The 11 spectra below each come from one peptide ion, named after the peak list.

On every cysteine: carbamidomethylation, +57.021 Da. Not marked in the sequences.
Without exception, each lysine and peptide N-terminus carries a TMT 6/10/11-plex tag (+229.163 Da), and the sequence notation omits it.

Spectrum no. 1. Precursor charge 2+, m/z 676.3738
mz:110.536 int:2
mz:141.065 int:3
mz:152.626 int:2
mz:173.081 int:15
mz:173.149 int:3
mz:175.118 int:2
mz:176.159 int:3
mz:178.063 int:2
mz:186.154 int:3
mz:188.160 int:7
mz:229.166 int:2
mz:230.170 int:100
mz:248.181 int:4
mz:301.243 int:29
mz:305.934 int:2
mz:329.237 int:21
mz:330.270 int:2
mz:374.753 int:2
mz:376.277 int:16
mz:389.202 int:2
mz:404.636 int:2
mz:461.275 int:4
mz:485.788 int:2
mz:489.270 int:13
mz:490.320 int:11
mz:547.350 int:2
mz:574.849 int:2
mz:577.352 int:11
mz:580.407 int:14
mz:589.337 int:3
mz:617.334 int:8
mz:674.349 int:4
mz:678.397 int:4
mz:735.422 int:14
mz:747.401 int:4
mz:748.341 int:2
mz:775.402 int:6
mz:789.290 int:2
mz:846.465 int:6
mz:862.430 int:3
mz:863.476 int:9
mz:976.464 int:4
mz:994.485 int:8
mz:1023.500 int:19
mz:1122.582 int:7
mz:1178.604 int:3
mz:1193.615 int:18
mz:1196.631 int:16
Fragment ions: tag ion 230.170, a1+ 301.243, b1+ 329.237, y1+ 376.277, a2+ 461.275, b2+ 489.270, y2+ 490.320, y3+ 577.352, a3+ 589.337, b3+ 617.334, b4+ 674.349, y4+ 678.397, y5+ 735.422, a5+ 747.401, b5+ 775.402, y6-NH3+ 846.465, b6+ 862.430, y6+ 863.476, b7+ 976.464, y7+ 1023.500
Rank 1: VCQGTSNK (confident, 99%)
Elemental formula: C50[13C]8H100N14[15N]2O18S | Calculated mass: 1350.7331 Da | Organism: Homo sapiens | Order not fixed by the main ion series: none

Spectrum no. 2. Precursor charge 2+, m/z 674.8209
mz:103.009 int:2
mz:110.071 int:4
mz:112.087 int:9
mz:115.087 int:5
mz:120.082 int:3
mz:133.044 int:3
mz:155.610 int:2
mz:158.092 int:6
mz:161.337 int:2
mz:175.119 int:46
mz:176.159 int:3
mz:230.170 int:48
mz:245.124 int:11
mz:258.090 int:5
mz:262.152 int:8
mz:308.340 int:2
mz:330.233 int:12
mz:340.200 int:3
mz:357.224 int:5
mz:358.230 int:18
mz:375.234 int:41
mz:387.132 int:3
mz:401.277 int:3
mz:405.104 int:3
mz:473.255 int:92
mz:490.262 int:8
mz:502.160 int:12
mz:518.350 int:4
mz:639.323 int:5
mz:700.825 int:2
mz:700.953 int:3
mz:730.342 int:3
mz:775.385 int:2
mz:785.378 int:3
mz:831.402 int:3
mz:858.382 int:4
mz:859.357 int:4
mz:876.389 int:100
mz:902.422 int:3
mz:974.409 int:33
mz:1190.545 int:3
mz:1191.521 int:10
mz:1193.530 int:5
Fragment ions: imm. R-NH3 112.087, imm. C(cam) 133.044, y1-NH3+ 158.092, y1+ 175.119, tag ion 230.170, y2-NH3+ 245.124, int PC 258.090, y2+ 262.152, a1+ 330.233, y3-H2O+ 357.224, b1+ 358.230, y3+ 375.234, int PCE 387.132, b2+ 473.255, y4+ 490.262, int DPCE 502.160, b4+ 730.342, y7-H2O+ 858.382, y7-NH3+ 859.357, y7+ 876.389, b6+ 974.409
Rank 1: QDPCEDISR (confident, 99%)
Elemental formula: C51[13C]4H90N15[15N]O21S | Calculated mass: 1347.6292 Da | Organism: Homo sapiens | Order not fixed by the main ion series: P3-C4

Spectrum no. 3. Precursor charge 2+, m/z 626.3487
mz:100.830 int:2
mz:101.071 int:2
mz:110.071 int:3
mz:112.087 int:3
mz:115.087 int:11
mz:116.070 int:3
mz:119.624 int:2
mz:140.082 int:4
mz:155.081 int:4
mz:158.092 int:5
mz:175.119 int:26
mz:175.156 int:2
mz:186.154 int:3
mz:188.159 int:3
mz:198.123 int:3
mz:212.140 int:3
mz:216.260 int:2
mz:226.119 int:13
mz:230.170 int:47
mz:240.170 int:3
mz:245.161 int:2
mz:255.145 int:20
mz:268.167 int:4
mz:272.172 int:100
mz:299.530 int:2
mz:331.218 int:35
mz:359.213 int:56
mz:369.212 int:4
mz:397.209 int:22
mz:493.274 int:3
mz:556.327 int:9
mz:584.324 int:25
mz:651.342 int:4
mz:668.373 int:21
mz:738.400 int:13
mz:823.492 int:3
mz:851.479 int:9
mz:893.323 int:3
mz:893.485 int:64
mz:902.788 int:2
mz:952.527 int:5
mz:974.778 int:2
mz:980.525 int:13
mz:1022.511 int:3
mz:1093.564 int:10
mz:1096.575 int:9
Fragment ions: imm. Q 101.071, imm. R-NH3 112.087, int PG 155.081, y1-NH3+ 158.092, y1+ 175.119, int PQ-CO 198.123, int PQ 226.119, tag ion 230.170, y2-NH3+ 255.145, int PGL 268.167, y2+ 272.172, a1+ 331.218, b1+ 359.213, int PGLE 397.209, int PQPGL 493.274, a3+ 556.327, b3+ 584.324, y6-NH3+ 651.342, y6+ 668.373, b5+ 738.400, a6+ 823.492, b6+ 851.479, y8+ 893.485, a7+ 952.527, b7+ 980.525
Rank 1: EPQPGLEPR (confident, 99%)
Elemental formula: C52[13C]4H91N14[15N]O17 | Calculated mass: 1250.6822 Da | Organism: Homo sapiens | Order not fixed by the main ion series: P2-Q3, P4-G5

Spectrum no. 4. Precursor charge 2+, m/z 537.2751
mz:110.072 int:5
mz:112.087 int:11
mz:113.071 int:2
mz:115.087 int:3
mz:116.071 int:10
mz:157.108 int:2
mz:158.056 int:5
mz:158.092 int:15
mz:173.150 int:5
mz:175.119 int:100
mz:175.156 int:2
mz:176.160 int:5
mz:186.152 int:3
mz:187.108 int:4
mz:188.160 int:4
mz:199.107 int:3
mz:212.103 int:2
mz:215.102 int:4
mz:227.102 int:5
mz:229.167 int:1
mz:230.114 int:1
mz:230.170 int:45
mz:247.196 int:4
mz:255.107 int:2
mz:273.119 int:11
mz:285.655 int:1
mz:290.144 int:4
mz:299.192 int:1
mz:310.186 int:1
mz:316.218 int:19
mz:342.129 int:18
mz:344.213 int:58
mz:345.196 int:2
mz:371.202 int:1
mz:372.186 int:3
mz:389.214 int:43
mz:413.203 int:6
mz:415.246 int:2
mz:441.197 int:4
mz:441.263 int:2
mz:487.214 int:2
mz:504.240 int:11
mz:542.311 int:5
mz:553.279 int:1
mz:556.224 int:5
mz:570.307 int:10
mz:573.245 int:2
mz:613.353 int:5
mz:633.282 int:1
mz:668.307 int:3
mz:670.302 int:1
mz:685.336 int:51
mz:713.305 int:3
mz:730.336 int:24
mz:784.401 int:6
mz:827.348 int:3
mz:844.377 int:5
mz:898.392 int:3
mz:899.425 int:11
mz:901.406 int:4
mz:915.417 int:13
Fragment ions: imm. R-NH3 112.087, y1-H2O+ 157.108, y1-NH3+ 158.092, y1+ 175.119, int DV-CO 187.108, int PE-CO 199.107, int DV 215.102, int PE 227.102, tag ion 230.170, y2-NH3+ 273.119, y2+ 290.144, a1+ 316.218, int PED 342.129, b1+ 344.213, y3-H2O+ 371.202, y3-NH3+ 372.186, y3+ 389.214, int PEDV 441.197, b2+ 441.263, y4-NH3+ 487.214, y4+ 504.240, a3+ 542.311, b3-NH3+ 553.279, int PEDVD 556.224, b3+ 570.307, y5+ 633.282, b4-NH3+ 668.307, b4+ 685.336, y6-NH3+ 713.305, y6+ 730.336, b5+ 784.401, b6+ 899.425
Rank 1: NPEDVDR (confident, 99%)
Elemental formula: C41[13C]4H73N12[15N]O17 | Calculated mass: 1072.5352 Da | Organism: Homo sapiens | Order not fixed by the main ion series: none

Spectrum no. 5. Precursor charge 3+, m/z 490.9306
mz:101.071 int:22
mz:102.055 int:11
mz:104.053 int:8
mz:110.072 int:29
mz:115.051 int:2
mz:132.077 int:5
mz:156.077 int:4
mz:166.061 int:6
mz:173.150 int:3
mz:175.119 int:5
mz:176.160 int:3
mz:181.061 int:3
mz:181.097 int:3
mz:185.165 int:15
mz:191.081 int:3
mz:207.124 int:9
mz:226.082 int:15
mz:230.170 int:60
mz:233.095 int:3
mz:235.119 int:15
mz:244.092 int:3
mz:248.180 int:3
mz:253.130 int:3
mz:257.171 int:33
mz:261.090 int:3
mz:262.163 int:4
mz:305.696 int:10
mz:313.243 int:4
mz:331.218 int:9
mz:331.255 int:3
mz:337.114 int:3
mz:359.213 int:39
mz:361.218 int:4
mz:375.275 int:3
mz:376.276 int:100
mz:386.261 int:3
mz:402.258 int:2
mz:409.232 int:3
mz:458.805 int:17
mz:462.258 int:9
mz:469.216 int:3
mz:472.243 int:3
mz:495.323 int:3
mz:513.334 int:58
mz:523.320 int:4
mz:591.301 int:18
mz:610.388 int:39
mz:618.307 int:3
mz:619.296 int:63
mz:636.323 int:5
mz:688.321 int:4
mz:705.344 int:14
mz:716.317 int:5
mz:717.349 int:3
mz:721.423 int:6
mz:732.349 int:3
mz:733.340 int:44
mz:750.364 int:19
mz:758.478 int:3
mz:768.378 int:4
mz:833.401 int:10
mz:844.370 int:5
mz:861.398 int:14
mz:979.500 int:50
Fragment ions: imm. Q 101.071, imm. E 102.055, imm. M 104.053, imm. H 110.072, int PH-CO 207.124, int EN-H2O 226.082, tag ion 230.170, int ME-CO 233.095, int PH 235.119, int EN 244.092, y2++ 257.171, int ME 261.090, y3++ 305.696, a1+ 331.218, b1+ 359.213, y4-NH3++ 361.218, y1+ 376.276, a2+ 462.258, b2-H2O+ 472.243, y2-H2O+ 495.323, y2+ 513.334, a3+ 591.301, y3+ 610.388, b3+ 619.296, a4+ 705.344, b4-NH3+ 716.317, y4-NH3+ 721.423, b4+ 733.340, a5+ 833.401, b5-NH3+ 844.370, b5+ 861.398
Rank 1: EMENQPHK (confident, 99%)
Elemental formula: C57[13C]8H105N15[15N]2O19S | Calculated mass: 1469.7702 Da | Organism: Homo sapiens | Order not fixed by the main ion series: M2-E3

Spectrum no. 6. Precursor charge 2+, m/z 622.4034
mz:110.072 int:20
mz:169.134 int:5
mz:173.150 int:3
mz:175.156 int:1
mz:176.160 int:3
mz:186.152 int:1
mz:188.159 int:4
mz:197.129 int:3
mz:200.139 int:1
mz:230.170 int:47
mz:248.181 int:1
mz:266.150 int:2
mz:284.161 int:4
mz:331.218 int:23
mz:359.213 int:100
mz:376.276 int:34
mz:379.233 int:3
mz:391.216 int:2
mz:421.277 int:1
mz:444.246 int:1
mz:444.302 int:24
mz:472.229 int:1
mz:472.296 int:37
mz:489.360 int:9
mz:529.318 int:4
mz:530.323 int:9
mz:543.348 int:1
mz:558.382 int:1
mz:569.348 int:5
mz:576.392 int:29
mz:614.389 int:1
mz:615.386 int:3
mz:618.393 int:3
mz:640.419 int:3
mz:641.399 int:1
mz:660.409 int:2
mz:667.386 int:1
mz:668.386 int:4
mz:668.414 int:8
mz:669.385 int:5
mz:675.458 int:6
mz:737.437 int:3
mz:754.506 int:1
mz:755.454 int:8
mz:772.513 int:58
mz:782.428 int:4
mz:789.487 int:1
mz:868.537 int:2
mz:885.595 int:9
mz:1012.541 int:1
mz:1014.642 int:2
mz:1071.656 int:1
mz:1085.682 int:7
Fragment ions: int PV-CO 169.134, int PV 197.129, tag ion 230.170, int PVS-H2O 266.150, int PVS 284.161, a1+ 331.218, b1+ 359.213, y1+ 376.276, a2+ 444.302, b2+ 472.296, y2+ 489.360, y3-H2O+ 558.382, b3+ 569.348, y3+ 576.392, a4+ 640.419, b4+ 668.414, y4+ 675.458, b5-H2O+ 737.437, y5-H2O+ 754.506, b5+ 755.454, y5+ 772.513, b6+ 868.537, y6+ 885.595
Rank 1: EIPVSIK (confident, 99%)
Elemental formula: C52[13C]8H104N10[15N]2O15 | Calculated mass: 1242.7953 Da | Organism: Homo sapiens | Order not fixed by the main ion series: none

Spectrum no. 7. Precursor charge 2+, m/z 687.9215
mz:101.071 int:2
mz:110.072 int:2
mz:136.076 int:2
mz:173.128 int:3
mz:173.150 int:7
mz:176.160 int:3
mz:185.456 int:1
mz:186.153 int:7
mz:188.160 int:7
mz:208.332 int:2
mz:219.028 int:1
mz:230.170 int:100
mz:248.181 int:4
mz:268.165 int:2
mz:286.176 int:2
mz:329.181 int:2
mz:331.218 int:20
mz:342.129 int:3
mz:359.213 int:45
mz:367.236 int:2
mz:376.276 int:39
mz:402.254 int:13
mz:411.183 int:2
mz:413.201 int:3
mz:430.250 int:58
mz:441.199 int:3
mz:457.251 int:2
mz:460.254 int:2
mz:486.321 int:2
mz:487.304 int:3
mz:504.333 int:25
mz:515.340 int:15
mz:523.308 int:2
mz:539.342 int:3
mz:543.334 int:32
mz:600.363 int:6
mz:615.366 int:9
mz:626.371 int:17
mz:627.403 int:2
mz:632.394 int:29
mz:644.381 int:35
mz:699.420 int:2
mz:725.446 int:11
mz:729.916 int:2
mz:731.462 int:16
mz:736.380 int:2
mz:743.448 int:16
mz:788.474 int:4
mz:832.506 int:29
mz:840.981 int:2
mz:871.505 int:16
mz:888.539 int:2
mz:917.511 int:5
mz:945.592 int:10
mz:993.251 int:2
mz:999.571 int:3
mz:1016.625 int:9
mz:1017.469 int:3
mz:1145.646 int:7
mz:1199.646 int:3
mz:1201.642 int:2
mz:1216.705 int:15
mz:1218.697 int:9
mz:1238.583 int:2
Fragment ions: imm. Q 101.071, tag ion 230.170, int AIT-H2O 268.165, int AIT 286.176, int TVQ 329.181, a1+ 331.218, b1+ 359.213, y1+ 376.276, a2+ 402.254, b2+ 430.250, y2-H2O+ 486.321, y2-NH3+ 487.304, y2+ 504.333, a3+ 515.340, b3+ 543.334, y3-NH3+ 615.366, b4-H2O+ 626.371, y3+ 632.394, b4+ 644.381, b5-H2O+ 725.446, y4+ 731.462, b5+ 743.448, y5+ 832.506, b6+ 871.505, y6+ 945.592, b7+ 999.571, y7+ 1016.625
Rank 1: EAITVQQK (confident, 99%)
Elemental formula: C55[13C]8H109N13[15N]2O18 | Calculated mass: 1373.8284 Da | Organism: Homo sapiens | Order not fixed by the main ion series: none

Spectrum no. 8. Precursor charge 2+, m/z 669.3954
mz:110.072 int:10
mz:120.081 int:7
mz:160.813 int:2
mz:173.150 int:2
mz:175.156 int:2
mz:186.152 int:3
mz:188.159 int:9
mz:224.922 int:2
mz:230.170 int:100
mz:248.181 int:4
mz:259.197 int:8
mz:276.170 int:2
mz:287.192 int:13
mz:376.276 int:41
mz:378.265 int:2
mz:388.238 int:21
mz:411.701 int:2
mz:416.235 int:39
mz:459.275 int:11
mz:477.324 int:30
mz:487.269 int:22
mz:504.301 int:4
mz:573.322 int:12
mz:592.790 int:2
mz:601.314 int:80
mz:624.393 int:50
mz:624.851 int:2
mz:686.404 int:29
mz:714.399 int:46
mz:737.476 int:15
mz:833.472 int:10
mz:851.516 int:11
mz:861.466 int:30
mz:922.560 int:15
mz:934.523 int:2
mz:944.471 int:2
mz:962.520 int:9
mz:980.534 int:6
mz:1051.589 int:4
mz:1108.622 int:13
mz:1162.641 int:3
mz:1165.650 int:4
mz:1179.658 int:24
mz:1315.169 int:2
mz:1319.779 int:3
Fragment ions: imm. F 120.081, tag ion 230.170, a1+ 259.197, b1+ 287.192, y1+ 376.276, a2+ 388.238, b2+ 416.235, a3+ 459.275, y2+ 477.324, b3+ 487.269, a4+ 573.322, b4+ 601.314, y3+ 624.393, a5+ 686.404, b5+ 714.399, y4+ 737.476, a6+ 833.472, y5+ 851.516, b6+ 861.466, y6+ 922.560, a7+ 934.523, b7+ 962.520, y7+ 1051.589
Rank 1: GEANIFTK (confident, 99%)
Elemental formula: C55[13C]8H102N12[15N]2O17 | Calculated mass: 1336.7756 Da | Organism: Homo sapiens | Order not fixed by the main ion series: none

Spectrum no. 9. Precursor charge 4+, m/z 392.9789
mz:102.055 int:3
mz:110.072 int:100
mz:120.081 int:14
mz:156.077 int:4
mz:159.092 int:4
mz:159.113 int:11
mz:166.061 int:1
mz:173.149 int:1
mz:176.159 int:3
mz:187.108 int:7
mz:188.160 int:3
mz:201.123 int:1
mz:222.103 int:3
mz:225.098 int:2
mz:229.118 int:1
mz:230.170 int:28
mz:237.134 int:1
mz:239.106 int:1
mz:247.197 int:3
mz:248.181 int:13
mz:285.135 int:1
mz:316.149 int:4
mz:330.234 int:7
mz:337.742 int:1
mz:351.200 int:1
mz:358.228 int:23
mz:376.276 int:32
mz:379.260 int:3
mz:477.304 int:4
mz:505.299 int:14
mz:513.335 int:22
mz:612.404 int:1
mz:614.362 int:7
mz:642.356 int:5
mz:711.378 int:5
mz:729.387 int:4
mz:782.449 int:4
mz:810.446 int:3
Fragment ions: imm. E 102.055, imm. H 110.072, imm. F 120.081, int SV-CO 159.113, int SV 187.108, int VE-CO 201.123, int HS 225.098, int VE 229.118, tag ion 230.170, int VH 237.134, int FH 285.135, int SVE 316.149, a1+ 330.234, b1+ 358.228, y1+ 376.276, a2+ 477.304, b2+ 505.299, y2+ 513.335, y3+ 612.404, a3+ 614.362, b3+ 642.356, b4-H2O+ 711.378, b4+ 729.387, b5-H2O+ 810.446
Rank 1: QFHSVEVHK (confident, 99%)
Elemental formula: C66[13C]8H115N17[15N]2O18 | Calculated mass: 1567.8877 Da | Organism: Homo sapiens | Order not fixed by the main ion series: V5-E6

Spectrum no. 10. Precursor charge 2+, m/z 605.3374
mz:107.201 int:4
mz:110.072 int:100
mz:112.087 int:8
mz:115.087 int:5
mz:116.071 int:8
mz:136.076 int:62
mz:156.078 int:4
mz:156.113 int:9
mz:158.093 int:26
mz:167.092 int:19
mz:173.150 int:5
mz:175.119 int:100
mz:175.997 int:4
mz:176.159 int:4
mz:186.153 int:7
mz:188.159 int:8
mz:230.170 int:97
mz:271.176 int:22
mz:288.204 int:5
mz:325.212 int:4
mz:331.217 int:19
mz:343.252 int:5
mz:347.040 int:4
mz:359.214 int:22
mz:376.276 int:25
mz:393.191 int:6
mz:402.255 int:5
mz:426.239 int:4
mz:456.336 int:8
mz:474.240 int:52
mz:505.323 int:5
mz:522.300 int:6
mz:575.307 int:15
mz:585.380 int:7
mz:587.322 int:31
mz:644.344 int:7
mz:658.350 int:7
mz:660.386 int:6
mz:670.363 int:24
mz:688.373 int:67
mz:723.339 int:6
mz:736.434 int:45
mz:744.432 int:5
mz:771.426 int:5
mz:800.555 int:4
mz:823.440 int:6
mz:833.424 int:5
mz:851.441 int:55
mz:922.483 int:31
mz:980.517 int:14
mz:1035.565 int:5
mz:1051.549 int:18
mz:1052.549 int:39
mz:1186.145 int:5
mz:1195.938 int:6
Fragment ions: imm. R-NH3 112.087, imm. Y 136.076, y1-NH3+ 158.093, y1+ 175.119, tag ion 230.170, y2-NH3+ 271.176, y2+ 288.204, a1+ 331.217, b1+ 359.214, y7++ 426.239, b2+ 474.240, y4+ 522.300, b3+ 587.322, b4-H2O+ 670.363, b4+ 688.373, y6+ 736.434, a5+ 823.440, b5-H2O+ 833.424, b5+ 851.441, b6+ 922.483, b7+ 1035.565
Rank 1: EDLTYALR (confident, 99%)
Elemental formula: C51[13C]4H89N12[15N]O17 | Calculated mass: 1208.6604 Da | Organism: Homo sapiens | Order not fixed by the main ion series: none

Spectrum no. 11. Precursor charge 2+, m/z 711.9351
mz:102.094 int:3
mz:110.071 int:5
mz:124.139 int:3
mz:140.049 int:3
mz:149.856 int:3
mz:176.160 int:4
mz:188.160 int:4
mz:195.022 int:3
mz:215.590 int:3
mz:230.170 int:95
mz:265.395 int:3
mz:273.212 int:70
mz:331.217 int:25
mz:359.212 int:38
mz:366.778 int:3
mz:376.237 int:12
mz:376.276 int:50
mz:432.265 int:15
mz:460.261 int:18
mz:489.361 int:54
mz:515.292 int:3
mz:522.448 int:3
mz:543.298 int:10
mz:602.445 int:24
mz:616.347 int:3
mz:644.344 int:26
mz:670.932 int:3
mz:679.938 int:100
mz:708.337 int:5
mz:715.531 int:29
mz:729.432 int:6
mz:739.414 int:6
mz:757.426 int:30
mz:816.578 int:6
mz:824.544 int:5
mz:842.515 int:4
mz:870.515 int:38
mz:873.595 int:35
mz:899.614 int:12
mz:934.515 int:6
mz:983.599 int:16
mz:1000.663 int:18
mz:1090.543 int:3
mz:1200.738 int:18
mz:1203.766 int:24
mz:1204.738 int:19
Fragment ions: tag ion 230.170, a1+ 331.217, b1+ 359.212, y1+ 376.276, a2+ 432.265, b2+ 460.261, y2+ 489.361, b3-CH4SO+ 543.298, y3+ 602.445, b4-CH4SO+ 644.344, parent-CH4SO++ 679.938, b4+ 708.337, y4+ 715.531, b5-CH4SO+ 757.426, y5+ 816.578, b6-CH4SO+ 870.515, y6-CH4SO+ 899.614, b6+ 934.515, b7-CH4SO+ 983.599, y7-CH4SO+ 1000.663
Rank 1: ETM(ox)TLILK (confident, 99%)
Elemental formula: C58[13C]8H117N11[15N]2O18S | Calculated mass: 1421.8569 Da | Organism: Homo sapiens | Order not fixed by the main ion series: none

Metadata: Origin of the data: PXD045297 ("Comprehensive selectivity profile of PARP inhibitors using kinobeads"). The sample under study is from Homo sapiens. Cleaved with trypsin.